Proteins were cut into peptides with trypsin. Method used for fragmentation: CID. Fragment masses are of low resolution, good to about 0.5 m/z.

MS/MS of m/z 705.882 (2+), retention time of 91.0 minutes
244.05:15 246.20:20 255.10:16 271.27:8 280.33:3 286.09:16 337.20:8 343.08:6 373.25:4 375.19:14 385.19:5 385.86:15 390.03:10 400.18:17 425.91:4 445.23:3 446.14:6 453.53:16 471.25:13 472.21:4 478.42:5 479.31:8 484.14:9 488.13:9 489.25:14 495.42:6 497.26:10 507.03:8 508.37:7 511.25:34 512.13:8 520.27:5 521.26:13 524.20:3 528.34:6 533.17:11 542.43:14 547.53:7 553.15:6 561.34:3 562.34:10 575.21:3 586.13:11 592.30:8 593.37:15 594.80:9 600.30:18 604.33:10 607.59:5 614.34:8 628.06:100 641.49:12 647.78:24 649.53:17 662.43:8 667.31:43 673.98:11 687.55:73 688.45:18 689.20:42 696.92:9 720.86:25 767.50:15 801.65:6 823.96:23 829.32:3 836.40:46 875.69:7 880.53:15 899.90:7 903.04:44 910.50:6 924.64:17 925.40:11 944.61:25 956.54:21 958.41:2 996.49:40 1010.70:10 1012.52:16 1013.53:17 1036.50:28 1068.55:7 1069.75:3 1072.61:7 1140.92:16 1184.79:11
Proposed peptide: GVGEGPIEAIIEAR 0.60 / GVGEGPIEAILEAR 0.35
The sequence fits with Ile and with Leu.
Interpreted peaks (first sequence):
246.20,y2
343.08,b4
375.19,y3
400.18,b5
471.25,y4-NH3
472.21,y4-NH3 isotope
479.31,b6-H2O
488.13,y4
497.26,b6
592.30,b7-H2O
628.06,y12^2
696.92,precursor-H2O^2
1036.50,b11
1068.55,y10
1069.75,y10 isotope